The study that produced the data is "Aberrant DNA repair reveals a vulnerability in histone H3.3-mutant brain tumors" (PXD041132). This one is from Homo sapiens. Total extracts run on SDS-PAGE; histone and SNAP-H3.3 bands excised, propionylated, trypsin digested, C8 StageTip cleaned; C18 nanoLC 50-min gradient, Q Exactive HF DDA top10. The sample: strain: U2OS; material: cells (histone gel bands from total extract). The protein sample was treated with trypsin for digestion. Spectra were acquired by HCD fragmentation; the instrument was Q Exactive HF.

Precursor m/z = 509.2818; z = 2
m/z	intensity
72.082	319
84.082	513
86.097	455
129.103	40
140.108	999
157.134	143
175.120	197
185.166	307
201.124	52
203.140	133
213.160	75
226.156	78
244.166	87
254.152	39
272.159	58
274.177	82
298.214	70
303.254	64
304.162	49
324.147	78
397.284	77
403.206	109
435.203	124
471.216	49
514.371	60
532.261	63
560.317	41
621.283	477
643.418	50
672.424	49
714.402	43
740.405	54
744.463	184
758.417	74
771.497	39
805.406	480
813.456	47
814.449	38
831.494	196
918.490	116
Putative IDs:
1. VLK(+56.03)WMER, probability 90%
PTMs: propionylation on K3
Calculated mass: 1016.5477 Da
Share of listed intensity explained: 47%
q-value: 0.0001
Protein: Alanyl-tRNA editing protein Aarsd1 (AARSD1, Q9BTE6)
Taxon: Homo sapiens
Precursor neutral mass: 1016.549 Da
Residues whose order the peaks leave open: none
Peaks accounted for: {"805.406": "y(5)", "621.283": "y(4)", "86.097": "immonium L/I", "72.082": "immonium V", "185.166": "a(2)", "175.120": "y(1)", "435.203": "y(3)", "918.490": "y(6)", "403.206": "y(5)^2", "397.284": "b(3)", "213.160": "b(2)", "298.214": "LK(+56.03) internal", "304.162": "y(2)", "714.402": "b(5)"}